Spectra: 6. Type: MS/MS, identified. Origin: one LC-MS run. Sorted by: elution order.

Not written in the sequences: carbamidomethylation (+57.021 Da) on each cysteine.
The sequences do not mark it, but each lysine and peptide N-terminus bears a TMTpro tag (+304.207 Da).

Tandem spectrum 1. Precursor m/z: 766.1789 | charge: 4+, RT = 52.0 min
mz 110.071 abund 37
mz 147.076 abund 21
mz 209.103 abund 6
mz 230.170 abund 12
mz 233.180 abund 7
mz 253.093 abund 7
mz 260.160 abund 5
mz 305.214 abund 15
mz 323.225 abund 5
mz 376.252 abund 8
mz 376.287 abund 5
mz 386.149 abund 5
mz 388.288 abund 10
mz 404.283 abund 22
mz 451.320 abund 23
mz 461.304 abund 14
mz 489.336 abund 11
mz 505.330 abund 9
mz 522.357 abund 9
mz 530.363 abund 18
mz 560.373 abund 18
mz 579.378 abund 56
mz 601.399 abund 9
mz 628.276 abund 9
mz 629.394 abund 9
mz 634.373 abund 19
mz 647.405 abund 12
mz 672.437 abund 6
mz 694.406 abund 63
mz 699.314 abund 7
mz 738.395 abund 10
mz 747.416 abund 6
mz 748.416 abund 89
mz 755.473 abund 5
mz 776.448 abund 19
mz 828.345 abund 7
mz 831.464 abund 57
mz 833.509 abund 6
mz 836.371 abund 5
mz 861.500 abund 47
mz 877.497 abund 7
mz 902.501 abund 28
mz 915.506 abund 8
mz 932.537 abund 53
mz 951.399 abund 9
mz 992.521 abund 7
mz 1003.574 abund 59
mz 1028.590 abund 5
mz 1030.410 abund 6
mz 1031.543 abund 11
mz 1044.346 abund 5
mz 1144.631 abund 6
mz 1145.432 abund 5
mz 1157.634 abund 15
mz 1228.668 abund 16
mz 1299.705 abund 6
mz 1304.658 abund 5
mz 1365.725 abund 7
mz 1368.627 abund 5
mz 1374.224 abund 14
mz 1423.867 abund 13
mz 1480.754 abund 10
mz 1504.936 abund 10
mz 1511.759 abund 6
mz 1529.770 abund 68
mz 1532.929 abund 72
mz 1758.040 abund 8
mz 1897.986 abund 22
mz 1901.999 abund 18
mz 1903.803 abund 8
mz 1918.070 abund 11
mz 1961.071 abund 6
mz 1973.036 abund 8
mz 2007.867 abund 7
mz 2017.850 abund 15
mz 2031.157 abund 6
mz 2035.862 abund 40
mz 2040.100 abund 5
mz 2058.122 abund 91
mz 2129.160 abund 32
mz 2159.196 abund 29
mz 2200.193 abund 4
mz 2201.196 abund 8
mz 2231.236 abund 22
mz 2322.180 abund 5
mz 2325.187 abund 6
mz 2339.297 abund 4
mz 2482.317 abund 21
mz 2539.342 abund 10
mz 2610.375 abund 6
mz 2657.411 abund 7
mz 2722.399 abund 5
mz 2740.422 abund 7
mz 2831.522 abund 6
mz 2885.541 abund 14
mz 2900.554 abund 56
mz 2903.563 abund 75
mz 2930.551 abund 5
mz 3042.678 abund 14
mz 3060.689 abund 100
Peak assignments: 451.320 y_1; 522.357 y_2; 579.378 y_3; 694.406 y_4; 831.464 y_5; 902.501 y_6; 1031.543 y_7; 1144.631 y_8; 1304.658 y_9; 1529.770 y_12; 2201.196 y_16; 404.283 b_1; 505.330 b_2; 634.373 b_3; 748.416 b_4; 861.500 b_5; 932.537 b_6; 1003.574 b_7; 1532.929 b_9; 1758.040 b_12; 1918.070 b_13; 2031.157 b_14; 2231.236 b_16; 1511.759 y_12-H2O; 2539.342 y_19-H2O; 915.506 b_6-NH3; 376.287 a_1; 833.509 a_5; 1504.936 a_9; 209.103 internal-AH; 253.093 internal-HD; 386.149 internal-PGAC; 530.363 internal-PK; 601.399 internal-APK; 628.276 internal-PGACLE; 672.437 internal-AAPK; 755.473 internal-PKPGA; 110.071 immonium H; 305.214 whole tag
Possible sequences:
1. VTENLAAPKPGACLEAHDGAK	0.99
Calculated monoisotopic mass: 3060.6848 Da | Precursor mass error: +0.6 ppm | Bonds covered: 17 of 20 | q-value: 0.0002 | Organism: Rattus norvegicus | Precursor neutral mass: 3060.686 Da

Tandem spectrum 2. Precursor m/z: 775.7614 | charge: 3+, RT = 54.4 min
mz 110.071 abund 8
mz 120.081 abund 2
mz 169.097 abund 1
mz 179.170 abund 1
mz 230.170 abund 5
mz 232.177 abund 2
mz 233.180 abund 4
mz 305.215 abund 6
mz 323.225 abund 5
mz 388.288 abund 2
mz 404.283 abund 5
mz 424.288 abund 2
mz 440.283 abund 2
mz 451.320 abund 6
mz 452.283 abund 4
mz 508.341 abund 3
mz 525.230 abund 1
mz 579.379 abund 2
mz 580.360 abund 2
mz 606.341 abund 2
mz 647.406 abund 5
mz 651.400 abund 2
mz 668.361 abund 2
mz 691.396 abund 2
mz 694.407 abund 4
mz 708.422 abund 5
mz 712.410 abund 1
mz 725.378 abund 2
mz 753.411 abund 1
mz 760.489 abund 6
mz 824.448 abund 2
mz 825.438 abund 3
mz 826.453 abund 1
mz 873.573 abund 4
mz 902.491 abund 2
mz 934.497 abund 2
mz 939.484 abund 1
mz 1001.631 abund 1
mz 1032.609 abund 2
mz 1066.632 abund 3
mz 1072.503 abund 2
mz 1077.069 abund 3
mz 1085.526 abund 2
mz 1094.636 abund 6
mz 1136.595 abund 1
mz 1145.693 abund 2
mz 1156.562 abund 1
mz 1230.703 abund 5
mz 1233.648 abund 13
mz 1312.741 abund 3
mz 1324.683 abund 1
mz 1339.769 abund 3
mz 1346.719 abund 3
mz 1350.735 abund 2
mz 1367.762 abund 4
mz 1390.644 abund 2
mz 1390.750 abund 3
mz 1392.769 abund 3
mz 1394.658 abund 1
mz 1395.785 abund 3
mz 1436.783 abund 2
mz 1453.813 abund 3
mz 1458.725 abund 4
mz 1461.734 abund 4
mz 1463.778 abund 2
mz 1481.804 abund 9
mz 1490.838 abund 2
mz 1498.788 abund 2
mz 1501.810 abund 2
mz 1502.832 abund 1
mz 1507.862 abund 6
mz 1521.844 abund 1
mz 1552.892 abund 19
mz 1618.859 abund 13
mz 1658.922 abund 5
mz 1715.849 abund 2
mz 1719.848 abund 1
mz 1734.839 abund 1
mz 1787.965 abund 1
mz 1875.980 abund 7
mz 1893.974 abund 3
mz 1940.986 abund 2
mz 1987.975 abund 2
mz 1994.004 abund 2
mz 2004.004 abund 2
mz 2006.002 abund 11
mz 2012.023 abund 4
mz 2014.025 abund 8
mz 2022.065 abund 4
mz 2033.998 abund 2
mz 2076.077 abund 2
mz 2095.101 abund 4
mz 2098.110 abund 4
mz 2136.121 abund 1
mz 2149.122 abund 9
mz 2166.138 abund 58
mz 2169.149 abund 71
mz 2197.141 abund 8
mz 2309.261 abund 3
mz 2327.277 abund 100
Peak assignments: 451.320 y_1; 580.360 y_2; 708.422 y_3; 452.283 b_1; 668.361 b_3; 725.378 b_4; 824.448 b_5; 1502.832 b_11; 691.396 y_3-NH3; 424.288 a_1; 120.081 immonium F; 305.215 whole tag
Possible sequences:
1. FSEGVLRPPSQDQEK	0.90
Calculated monoisotopic mass: 2324.2622 Da | Precursor mass error: +0.1 ppm | Bonds covered: 8 of 14 | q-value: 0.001 | Organism: Rattus norvegicus | Precursor neutral mass: 2324.262 Da
Apparently also in the isolation window: VSDFGQM[+15.9949]ASGM[+15.9949]SVDAGK (3+, m/z 776.39): 508.341 y_2; 579.379 y_3; 606.341 b_3; 694.407 y_4; 753.411 b_4; 1085.526 b_7; 1156.562 b_8

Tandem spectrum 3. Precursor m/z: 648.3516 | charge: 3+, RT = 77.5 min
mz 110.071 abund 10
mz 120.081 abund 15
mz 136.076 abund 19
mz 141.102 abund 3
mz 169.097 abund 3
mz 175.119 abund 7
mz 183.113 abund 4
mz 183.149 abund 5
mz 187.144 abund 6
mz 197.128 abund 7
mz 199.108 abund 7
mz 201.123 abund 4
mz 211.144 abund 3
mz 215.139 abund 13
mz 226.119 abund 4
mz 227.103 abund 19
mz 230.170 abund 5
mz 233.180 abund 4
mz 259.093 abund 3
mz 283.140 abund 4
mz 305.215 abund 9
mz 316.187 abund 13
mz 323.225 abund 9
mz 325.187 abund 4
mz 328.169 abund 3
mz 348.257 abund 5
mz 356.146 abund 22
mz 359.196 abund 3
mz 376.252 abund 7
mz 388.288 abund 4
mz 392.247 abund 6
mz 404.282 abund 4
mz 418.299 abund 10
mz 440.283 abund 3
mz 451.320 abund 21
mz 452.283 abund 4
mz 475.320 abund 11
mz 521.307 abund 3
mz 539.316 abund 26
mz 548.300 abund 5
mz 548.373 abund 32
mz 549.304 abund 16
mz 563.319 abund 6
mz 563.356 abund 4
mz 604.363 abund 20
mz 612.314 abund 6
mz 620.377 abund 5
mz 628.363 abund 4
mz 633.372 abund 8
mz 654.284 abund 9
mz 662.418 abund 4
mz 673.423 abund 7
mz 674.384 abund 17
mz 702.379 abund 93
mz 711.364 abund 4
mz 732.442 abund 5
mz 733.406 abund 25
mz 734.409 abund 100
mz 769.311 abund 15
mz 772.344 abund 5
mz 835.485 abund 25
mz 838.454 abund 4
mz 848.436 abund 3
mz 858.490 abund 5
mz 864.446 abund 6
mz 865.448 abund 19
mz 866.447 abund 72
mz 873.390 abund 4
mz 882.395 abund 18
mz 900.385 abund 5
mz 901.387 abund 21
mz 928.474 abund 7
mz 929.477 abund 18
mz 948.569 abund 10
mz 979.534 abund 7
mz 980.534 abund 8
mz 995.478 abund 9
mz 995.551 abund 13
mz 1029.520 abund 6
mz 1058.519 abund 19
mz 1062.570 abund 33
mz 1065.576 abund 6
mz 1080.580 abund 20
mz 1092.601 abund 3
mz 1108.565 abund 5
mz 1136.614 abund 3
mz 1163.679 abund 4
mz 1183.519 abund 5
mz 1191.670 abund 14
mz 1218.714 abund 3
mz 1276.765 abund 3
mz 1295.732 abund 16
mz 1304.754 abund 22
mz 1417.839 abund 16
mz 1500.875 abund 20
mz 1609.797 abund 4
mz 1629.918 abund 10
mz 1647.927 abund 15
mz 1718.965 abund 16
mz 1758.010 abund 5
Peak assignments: 175.119 y_1; 654.284 y_5; 769.311 y_6; 882.395 y_7; 995.478 y_8; 1108.565 y_9; 404.282 b_1; 835.485 b_6; 948.569 b_7; 136.076 immonium Y; 305.215 whole tag
Possible sequences:
1. VTSSGVLLLDNYSDR	0.90
Calculated monoisotopic mass: 1942.0332 Da | Precursor mass error: -0.1 ppm | Bonds covered: 7 of 14 | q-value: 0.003 | Precursor neutral mass: 1942.033 Da

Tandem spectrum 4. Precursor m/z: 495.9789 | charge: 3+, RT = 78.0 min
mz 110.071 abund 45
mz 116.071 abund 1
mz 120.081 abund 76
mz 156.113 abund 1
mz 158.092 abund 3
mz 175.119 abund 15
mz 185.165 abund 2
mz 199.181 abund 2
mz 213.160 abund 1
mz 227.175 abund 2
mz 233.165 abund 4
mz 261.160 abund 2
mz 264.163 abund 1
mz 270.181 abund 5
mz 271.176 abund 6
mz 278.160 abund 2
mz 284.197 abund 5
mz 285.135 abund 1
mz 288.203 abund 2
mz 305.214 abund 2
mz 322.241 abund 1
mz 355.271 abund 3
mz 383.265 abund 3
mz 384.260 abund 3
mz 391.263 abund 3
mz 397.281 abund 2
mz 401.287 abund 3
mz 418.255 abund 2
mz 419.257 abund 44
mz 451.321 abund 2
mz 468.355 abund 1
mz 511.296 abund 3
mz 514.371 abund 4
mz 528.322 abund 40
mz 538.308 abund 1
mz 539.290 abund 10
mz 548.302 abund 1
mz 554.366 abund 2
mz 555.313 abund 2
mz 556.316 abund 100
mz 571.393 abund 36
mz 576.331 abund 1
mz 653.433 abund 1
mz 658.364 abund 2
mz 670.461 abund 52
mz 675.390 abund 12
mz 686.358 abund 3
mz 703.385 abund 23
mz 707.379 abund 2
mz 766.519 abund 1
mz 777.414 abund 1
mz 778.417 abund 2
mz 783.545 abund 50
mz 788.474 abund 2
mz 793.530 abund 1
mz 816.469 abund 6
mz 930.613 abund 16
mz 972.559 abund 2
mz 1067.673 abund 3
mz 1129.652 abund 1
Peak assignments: 175.119 y_1; 288.203 y_2; 401.287 y_3; 514.371 y_4; 571.393 y_5; 670.461 y_6; 783.545 y_7; 930.613 y_8; 1067.673 y_9; 419.257 b_1; 556.316 b_2; 703.385 b_3; 816.469 b_4; 972.559 b_6; 158.092 y_1-NH3; 271.176 y_2-NH3; 384.260 y_3-NH3; 554.366 y_5-NH3; 653.433 y_6-NH3; 766.519 y_7-NH3; 538.308 b_2-H2O; 539.290 b_2-NH3; 686.358 b_3-NH3; 391.263 a_1; 528.322 a_2; 675.390 a_3; 788.474 a_4; 185.165 internal-LV-CO; 199.181 internal-LL-CO; 213.160 internal-LV; 227.175 internal-LL; 233.165 internal-FL-CO; 261.160 internal-FL; 270.181 internal-LVG; 284.197 internal-GLL; 285.135 internal-HF; 383.265 internal-LVGL; 397.281 internal-GLLL; 110.071 immonium H; 120.081 immonium F; 305.214 whole tag
Possible sequences:
1. NHFLVGLLLR	0.99
Calculated monoisotopic mass: 1484.9152 Da | Precursor mass error: -0.2 ppm | Bonds covered: 9 of 9 | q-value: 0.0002 | Organism: Rattus norvegicus | Precursor neutral mass: 1484.915 Da

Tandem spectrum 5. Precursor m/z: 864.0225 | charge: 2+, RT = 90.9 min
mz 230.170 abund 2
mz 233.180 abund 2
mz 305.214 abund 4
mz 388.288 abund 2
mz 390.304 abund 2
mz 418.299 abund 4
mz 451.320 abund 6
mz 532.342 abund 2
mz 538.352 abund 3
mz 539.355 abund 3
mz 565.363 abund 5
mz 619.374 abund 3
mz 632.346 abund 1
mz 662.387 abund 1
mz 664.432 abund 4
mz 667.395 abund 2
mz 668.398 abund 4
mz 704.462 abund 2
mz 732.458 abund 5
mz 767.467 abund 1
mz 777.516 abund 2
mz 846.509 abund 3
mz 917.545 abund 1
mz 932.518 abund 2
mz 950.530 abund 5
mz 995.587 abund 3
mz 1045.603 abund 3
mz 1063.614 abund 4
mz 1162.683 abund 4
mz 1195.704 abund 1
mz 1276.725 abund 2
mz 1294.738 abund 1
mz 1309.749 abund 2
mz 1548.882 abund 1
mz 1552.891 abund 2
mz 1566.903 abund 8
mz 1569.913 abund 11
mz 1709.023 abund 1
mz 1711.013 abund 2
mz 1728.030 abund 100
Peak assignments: 451.320 y_1; 565.363 y_2; 664.432 y_3; 777.516 y_4; 995.587 y_6; 1195.704 y_8; 1309.749 y_9; 418.299 b_1; 532.342 b_2; 619.374 b_3; 732.458 b_4; 950.530 b_6; 1063.614 b_7; 1162.683 b_8; 1276.725 b_9; 932.518 b_6-H2O; 1045.603 b_7-H2O; 390.304 a_1; 704.462 a_4; 305.214 whole tag
Possible sequences:
1. LNSLMSLVNK	0.99
Calculated monoisotopic mass: 1726.0308 Da | Precursor mass error: -0.2 ppm | Bonds covered: 8 of 9 | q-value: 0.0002 | Precursor neutral mass: 1726.030 Da

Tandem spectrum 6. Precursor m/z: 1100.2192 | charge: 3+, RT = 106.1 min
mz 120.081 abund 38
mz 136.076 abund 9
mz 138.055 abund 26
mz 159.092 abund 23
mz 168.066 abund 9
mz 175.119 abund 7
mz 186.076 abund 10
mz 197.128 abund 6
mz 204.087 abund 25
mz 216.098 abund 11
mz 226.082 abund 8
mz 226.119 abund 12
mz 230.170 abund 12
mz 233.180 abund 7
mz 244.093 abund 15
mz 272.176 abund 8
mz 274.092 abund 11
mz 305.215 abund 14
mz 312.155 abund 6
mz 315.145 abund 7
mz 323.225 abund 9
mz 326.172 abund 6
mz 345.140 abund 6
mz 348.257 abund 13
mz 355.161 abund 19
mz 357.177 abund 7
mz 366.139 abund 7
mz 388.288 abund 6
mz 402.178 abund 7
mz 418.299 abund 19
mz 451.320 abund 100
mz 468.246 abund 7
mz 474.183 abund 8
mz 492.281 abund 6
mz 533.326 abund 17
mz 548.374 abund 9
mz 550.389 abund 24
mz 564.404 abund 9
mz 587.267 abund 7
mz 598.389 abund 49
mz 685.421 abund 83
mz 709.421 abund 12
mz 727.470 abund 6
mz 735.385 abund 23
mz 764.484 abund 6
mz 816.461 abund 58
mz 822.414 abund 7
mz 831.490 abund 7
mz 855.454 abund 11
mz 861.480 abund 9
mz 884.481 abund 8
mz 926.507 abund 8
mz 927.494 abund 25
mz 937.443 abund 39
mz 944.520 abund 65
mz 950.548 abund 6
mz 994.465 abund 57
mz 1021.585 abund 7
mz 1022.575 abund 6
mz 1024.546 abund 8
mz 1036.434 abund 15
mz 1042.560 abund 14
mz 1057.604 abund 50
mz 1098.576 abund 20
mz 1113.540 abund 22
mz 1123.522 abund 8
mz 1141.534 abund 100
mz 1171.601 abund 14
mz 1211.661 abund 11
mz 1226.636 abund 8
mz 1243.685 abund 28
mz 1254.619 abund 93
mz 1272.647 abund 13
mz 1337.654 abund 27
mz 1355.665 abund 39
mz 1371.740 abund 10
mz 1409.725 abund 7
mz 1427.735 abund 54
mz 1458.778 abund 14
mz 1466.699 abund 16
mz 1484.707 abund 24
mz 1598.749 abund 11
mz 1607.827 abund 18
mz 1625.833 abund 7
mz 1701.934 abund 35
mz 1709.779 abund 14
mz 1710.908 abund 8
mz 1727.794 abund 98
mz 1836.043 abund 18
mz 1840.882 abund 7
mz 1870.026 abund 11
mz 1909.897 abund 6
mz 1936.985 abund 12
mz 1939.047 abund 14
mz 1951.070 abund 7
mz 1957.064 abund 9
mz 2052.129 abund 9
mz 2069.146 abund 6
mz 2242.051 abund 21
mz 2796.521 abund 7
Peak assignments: 451.320 y_1; 598.389 y_2; 685.421 y_3; 816.461 y_4; 944.520 y_5; 1057.604 y_6; 1243.685 y_7; 1371.740 y_8; 1458.778 y_9; 418.299 b_1; 533.326 b_2; 735.385 b_4; 822.414 b_5; 937.443 b_6; 994.465 b_7; 1141.534 b_8; 1254.619 b_9; 1355.665 b_10; 1484.707 b_11; 1598.749 b_12; 1727.794 b_13; 1840.882 b_14; 2242.051 b_17; 926.507 y_5-H2O; 927.494 y_5-NH3; 1123.522 b_8-H2O; 1337.654 b_10-H2O; 1466.699 b_11-H2O; 1709.779 b_13-H2O; 1909.897 b_15-H2O; 1113.540 a_8; 216.098 internal-SQ; 226.082 internal-EN-H2O; 244.093 internal-EN; 315.145 internal-QW; 345.140 internal-TEN; 357.177 internal-NEL; 402.178 internal-SQW; 474.183 internal-TENE; 120.081 immonium F; 159.092 immonium W; 305.215 whole tag
Possible sequences:
1. IDSDSDGFLTENELSQWIQMSFK	0.99
Calculated monoisotopic mass: 3297.6361 Da | Precursor mass error: -0.1 ppm | Bonds covered: 21 of 22 | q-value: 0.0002 | Organism: Rattus norvegicus | Precursor neutral mass: 3297.636 Da

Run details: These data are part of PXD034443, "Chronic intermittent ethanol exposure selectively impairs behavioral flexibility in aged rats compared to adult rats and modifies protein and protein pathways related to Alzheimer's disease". Organism of origin: Rattus norvegicus. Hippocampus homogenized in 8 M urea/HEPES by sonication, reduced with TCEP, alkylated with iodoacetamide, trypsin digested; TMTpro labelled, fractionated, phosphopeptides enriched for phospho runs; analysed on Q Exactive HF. Recorded for this sample: material: hippocampus; time: aged (70 weeks old at start); tmt mix: ethanol gavage and water gavage rats; fraction: 4. Proteins were proteolysed with trypsin. Acquisition instrument: Q Exactive HF.